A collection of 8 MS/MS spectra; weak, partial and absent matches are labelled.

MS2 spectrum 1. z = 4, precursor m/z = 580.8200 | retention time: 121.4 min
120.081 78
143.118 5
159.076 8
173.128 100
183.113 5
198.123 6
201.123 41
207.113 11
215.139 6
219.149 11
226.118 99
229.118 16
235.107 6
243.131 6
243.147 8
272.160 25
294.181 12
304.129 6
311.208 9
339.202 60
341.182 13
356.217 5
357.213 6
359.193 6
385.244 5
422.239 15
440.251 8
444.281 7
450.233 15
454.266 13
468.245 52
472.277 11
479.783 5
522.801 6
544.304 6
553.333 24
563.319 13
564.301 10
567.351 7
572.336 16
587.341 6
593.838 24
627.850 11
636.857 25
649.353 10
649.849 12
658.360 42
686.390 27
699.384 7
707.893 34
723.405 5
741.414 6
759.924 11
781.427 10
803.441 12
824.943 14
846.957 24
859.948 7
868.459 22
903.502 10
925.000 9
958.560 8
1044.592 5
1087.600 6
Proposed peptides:
  SLTGLLSSFVEVESIK[+43.0058]RHFK (fairly high)
PTMs: carbamylation on K16
Molecular formula: C105H170N28O31
Explained intensity: 54%
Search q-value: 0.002
Measured neutral mass: 2319.251 Da
Annotation:
120.081 78 imm F
143.118 5 n/a
159.076 8 internal-TG
173.128 100 a2
183.113 5 b2-H2O
198.123 6 n/a
201.123 41 b2
207.113 11 internal-SF-CO
215.139 6 internal-LT
219.149 11 n/a
226.118 99 n/a
229.118 16 internal-VE
235.107 6 internal-SF
243.131 6 n/a
243.147 8 n/a
272.160 25 internal-LTG
294.181 12 y2
304.129 6 n/a
311.208 9 n/a
339.202 60 n/a
341.182 13 b4-H2O
356.217 5 n/a
357.213 6 n/a
359.193 6 b4
385.244 5 internal-LTGL
422.239 15 n/a
440.251 8 n/a
444.281 7 a5
450.233 15 n/a
454.266 13 b5-H2O
468.245 52 n/a
472.277 11 b5
479.783 5 y7^2
522.801 6 n/a
544.304 6 y8^2
553.333 24 n/a
563.319 13 n/a
564.301 10 n/a
567.351 7 b6-H2O
572.336 16 n/a
587.341 6 y4
593.838 24 y9^2
627.850 11 n/a
636.857 25 n/a
649.353 10 y10-H2O^2
649.849 12 y10-NH3^2
658.360 42 y10^2
686.390 27 n/a
699.384 7 y11-NH3^2
707.893 34 y11^2
723.405 5 n/a
741.414 6 b8-H2O
759.924 11 n/a
781.427 10 y12^2
803.441 12 n/a
824.943 14 y13^2
846.957 24 n/a
859.948 7 y14-NH3^2
868.459 22 y14^2
903.502 10 n/a
925.000 9 y15^2
958.560 8 y7
1044.592 5 n/a
1087.600 6 y8

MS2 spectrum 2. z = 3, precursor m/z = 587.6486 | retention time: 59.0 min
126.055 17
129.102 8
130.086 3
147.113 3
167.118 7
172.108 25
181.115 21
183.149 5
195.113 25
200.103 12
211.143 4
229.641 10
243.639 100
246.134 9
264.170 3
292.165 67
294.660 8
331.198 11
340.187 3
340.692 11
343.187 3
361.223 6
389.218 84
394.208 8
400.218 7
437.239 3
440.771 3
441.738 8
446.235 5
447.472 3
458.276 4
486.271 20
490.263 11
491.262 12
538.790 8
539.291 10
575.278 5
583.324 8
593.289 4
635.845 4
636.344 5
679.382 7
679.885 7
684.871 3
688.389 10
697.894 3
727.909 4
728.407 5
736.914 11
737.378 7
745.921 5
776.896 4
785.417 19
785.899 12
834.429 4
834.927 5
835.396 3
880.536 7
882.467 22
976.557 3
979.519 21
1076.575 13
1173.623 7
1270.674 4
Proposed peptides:
  [+57.0215]-AAPPPPPPPPPLESSPR (medium)
Measured neutral mass: 1759.924 Da
Annotation:
126.055 17 n/a
129.102 8 n/a
130.086 3 n/a
147.113 3 n/a
167.118 7 n/a
172.108 25 a2
181.115 21 n/a
183.149 5 n/a
195.113 25 n/a
200.103 12 b2
211.143 4 n/a
229.641 10 n/a
243.639 100 n/a
246.134 9 n/a
264.170 3 n/a
292.165 67 internal-PPP
294.660 8 n/a
331.198 11 n/a
340.187 3 internal-PLE
340.692 11 n/a
343.187 3 n/a
361.223 6 n/a
389.218 84 internal-PPPP
394.208 8 b4
400.218 7 n/a
437.239 3 internal-PPLE
440.771 3 n/a
441.738 8 y8^2
446.235 5 y4
447.472 3 n/a
458.276 4 n/a
486.271 20 internal-PPPPP
490.263 11 y9^2
491.262 12 b5
538.790 8 y10^2
539.291 10 y10^2 iso1
575.278 5 y5
583.324 8 internal-PPPPPP
593.289 4 n/a
635.845 4 y12^2
636.344 5 y12^2 iso1
679.382 7 n/a
679.885 7 n/a
684.871 3 n/a
688.389 10 n/a
697.894 3 n/a
727.909 4 n/a
728.407 5 n/a
736.914 11 n/a
737.378 7 n/a
745.921 5 n/a
776.896 4 n/a
785.417 19 y7
785.899 12 n/a
834.429 4 n/a
834.927 5 n/a
835.396 3 n/a
880.536 7 n/a
882.467 22 y8
976.557 3 n/a
979.519 21 y9
1076.575 13 y10
1173.623 7 y11
1270.674 4 y12

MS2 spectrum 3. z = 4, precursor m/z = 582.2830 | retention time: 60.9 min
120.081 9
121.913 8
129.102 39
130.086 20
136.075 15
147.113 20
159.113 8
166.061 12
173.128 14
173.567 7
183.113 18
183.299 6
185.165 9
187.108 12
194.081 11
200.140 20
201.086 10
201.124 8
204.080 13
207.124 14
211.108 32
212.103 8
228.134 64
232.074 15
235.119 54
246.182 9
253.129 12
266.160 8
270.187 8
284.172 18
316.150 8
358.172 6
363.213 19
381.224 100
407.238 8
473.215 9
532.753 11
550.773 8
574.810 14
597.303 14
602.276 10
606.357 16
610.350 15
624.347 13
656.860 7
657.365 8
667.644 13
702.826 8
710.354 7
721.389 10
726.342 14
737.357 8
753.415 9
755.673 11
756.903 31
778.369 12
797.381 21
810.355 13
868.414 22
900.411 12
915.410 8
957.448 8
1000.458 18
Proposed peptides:
  VQVSLDEH[+57.0215]FSKMAAETDPHK (low)
  VQVSLDEHFSK[+57.0215]MAAETDPHK (very low)
  VQVSLDEHFSKM[+57.0215]AAETDPHK (very low)
Localization is not certain.
Measured neutral mass: 2325.103 Da
Annotation for the leading candidate:
120.081 9 imm F
121.913 8 n/a
129.102 39 y1-H2O
130.086 20 y1-NH3
136.075 15 n/a
147.113 20 y1
159.113 8 internal-VS-CO
166.061 12 n/a
173.128 14 internal-SL-CO
173.567 7 n/a
183.113 18 internal-SL-H2O
183.299 6 n/a
185.165 9 n/a
187.108 12 internal-VS
194.081 11 n/a
200.140 20 a2
201.086 10 internal-AE
201.124 8 internal-SL
204.080 13 n/a
207.124 14 internal-PH-CO
211.108 32 b2-NH3
212.103 8 n/a
228.134 64 b2
232.074 15 n/a
235.119 54 internal-PH
246.182 9 n/a
253.129 12 n/a
266.160 8 y2-H2O
270.187 8 n/a
284.172 18 y2
316.150 8 internal-SLD
358.172 6 n/a
363.213 19 y3-H2O
381.224 100 y3
407.238 8 n/a
473.215 9 n/a
532.753 11 n/a
550.773 8 n/a
574.810 14 n/a
597.303 14 y5
602.276 10 n/a
606.357 16 n/a
610.350 15 n/a
624.347 13 n/a
656.860 7 n/a
657.365 8 n/a
667.644 13 n/a
702.826 8 n/a
710.354 7 n/a
721.389 10 n/a
726.342 14 y6
737.357 8 n/a
753.415 9 n/a
755.673 11 n/a
756.903 31 n/a
778.369 12 y13^2
797.381 21 y7
810.355 13 n/a
868.414 22 y8
900.411 12 y15^2
915.410 8 n/a
957.448 8 n/a
1000.458 18 y17^2

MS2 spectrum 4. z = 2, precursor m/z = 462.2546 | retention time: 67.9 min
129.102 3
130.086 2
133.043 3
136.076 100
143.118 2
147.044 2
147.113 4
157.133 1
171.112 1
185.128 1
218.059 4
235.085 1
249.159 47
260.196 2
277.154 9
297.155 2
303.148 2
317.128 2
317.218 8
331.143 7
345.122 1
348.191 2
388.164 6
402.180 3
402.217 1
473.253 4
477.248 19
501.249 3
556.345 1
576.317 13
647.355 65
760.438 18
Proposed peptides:
  YLAVC[+57.0215]GLK (high)
PTMs: carbamidomethylation on C5
Molecular formula: C42H70N10O11S
Explained intensity: 94%
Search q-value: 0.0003
Measured neutral mass: 922.495 Da
Termini: one end was not made by the enzyme
Annotation:
129.102 3 y1-H2O
130.086 2 y1-NH3
133.043 3 imm C(cam)
136.076 100 imm Y
143.118 2 internal-AV-CO
147.044 2 n/a
147.113 4 y1
157.133 1 internal-LA-CO
171.112 1 internal-AV
185.128 1 internal-LA
218.059 4 internal-C[+57.0215]G
235.085 1 n/a
249.159 47 a2
260.196 2 y2
277.154 9 b2
297.155 2 n/a
303.148 2 n/a
317.128 2 internal-VC[+57.0215]G
317.218 8 y3
331.143 7 internal-AVC[+57.0215]
345.122 1 n/a
348.191 2 b3
388.164 6 internal-AVC[+57.0215]G
402.180 3 n/a
402.217 1 n/a
473.253 4 n/a
477.248 19 y4
501.249 3 n/a
556.345 1 n/a
576.317 13 y5
647.355 65 y6
760.438 18 y7

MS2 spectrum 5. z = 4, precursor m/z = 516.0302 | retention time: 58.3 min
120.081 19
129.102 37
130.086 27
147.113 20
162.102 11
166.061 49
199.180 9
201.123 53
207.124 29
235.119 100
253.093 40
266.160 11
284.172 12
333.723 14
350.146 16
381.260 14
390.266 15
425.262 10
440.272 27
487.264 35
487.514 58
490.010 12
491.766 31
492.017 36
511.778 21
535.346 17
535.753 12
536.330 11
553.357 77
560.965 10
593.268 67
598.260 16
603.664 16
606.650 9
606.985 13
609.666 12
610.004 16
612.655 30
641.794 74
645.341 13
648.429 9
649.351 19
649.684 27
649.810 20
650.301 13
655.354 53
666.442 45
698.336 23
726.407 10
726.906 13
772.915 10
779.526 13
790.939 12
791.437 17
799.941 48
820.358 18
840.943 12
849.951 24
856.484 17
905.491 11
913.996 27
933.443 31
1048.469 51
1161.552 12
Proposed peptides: none found
Measured neutral mass: 2060.092 Da

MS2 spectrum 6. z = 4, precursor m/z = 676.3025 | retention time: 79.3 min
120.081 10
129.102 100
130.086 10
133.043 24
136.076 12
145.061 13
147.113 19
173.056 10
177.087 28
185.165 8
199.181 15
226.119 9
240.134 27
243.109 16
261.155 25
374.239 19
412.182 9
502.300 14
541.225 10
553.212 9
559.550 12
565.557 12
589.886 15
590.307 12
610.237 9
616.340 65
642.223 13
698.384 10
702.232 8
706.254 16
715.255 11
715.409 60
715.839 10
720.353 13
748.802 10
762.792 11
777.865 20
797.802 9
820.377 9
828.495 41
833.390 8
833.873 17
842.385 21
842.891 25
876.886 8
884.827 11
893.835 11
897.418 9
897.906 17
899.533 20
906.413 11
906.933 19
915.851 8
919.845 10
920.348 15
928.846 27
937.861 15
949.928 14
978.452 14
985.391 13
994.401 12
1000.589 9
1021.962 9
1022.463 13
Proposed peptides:
  EKDGETSGSQEDQLC[+57.0215]TALVNQLNK and a calcium ion in place of two protons (+37.947 Da), position not fixed by the fragments (fairly high)
Measured neutral mass: 2701.181 Da
Annotation:
120.081 10 n/a
129.102 100 y1-H2O
130.086 10 y1-NH3
133.043 24 imm C(cam)
136.076 12 n/a
145.061 13 internal-SG
147.113 19 y1
173.056 10 internal-DG
177.087 28 n/a
185.165 8 n/a
199.181 15 n/a
226.119 9 n/a
240.134 27 b2-H2O
243.109 16 internal-NQ
261.155 25 y2
374.239 19 y3
412.182 9 b4-H2O
502.300 14 y4
541.225 10 b5-H2O
553.212 9 n/a
559.550 12 n/a
565.557 12 n/a
589.886 15 n/a
590.307 12 n/a
610.237 9 n/a
616.340 65 y5
642.223 13 b12-H2O^2
698.384 10 y6-NH3
702.232 8 n/a
706.254 16 b13-H2O^2
715.255 11 b13^2
715.409 60 y6
715.839 10 n/a
720.353 13 n/a
748.802 10 n/a
762.792 11 b14-H2O^2
777.865 20 y13^2
797.802 9 n/a
820.377 9 n/a
828.495 41 y7
833.390 8 y14-H2O^2
833.873 17 y14-NH3^2
842.385 21 y14^2
842.891 25 y14^2 iso1
876.886 8 n/a
884.827 11 n/a
893.835 11 b16-NH3^2
897.418 9 y15-H2O^2
897.906 17 y15-NH3^2
899.533 20 y8
906.413 11 y15^2
906.933 19 n/a
915.851 8 n/a
919.845 10 n/a
920.348 15 n/a
928.846 27 b17-H2O^2
937.861 15 b17^2
949.928 14 y16^2
978.452 14 y17^2
985.391 13 b18-H2O^2
994.401 12 b18^2
1000.589 9 y9
1021.962 9 y18^2
1022.463 13 y18^2 iso1

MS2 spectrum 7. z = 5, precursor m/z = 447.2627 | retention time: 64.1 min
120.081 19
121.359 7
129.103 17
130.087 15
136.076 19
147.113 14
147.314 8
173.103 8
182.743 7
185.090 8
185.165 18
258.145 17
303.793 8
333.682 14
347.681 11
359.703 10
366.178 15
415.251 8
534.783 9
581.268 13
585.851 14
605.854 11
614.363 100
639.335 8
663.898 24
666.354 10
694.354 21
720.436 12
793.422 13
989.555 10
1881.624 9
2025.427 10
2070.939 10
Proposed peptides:
  SQIHDIVLVGGSTRIPK[+43.0058]IQK (very low)
Measured neutral mass: 2231.277 Da
Annotation:
120.081 19 n/a
121.359 7 n/a
129.103 17 y1-H2O
130.087 15 y1-NH3
136.076 19 n/a
147.113 14 y1
147.314 8 n/a
173.103 8 n/a
182.743 7 n/a
185.090 8 n/a
185.165 18 n/a
258.145 17 y2-NH3
303.793 8 n/a
333.682 14 n/a
347.681 11 b6^2
359.703 10 n/a
366.178 15 internal-IHD
415.251 8 n/a
534.783 9 n/a
581.268 13 b5
585.851 14 y10^2
605.854 11 y11-NH3^2
614.363 100 y11^2
639.335 8 n/a
663.898 24 y12^2
666.354 10 a6
694.354 21 b6
720.436 12 y13^2
793.422 13 b7
989.555 10 n/a
1881.624 9 n/a
2025.427 10 n/a
2070.939 10 n/a

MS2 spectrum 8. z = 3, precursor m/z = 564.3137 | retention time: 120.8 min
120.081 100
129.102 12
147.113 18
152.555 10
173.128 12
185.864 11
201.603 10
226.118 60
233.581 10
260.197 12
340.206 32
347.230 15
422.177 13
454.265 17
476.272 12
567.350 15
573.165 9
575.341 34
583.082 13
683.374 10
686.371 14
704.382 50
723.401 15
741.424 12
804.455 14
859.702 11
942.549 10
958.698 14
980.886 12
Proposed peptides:
  SLT[-18.0106]GLLSSFVEVESIK (low)
  S[-18.0106]LTGLLSSFVEVESIK (very low)
Localization is not certain.
Measured neutral mass: 1689.919 Da
Annotation for the leading candidate:
120.081 100 imm F
129.102 12 y1-H2O
147.113 18 y1
152.555 10 n/a
173.128 12 a2
185.864 11 n/a
201.603 10 n/a
226.118 60 n/a
233.581 10 n/a
260.197 12 y2
340.206 32 n/a
347.230 15 y3
422.177 13 n/a
454.265 17 b5
476.272 12 y4
567.350 15 b6
573.165 9 n/a
575.341 34 y5
583.082 13 n/a
683.374 10 n/a
686.371 14 y6-H2O
704.382 50 y6
723.401 15 b8-H2O
741.424 12 n/a
804.455 14 n/a
859.702 11 n/a
942.549 10 n/a
958.698 14 n/a
980.886 12 n/a

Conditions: Proteins were digested with trypsin. Fragmentation was carried out by HCD, with Orbitrap Exploris 480 as the instrument.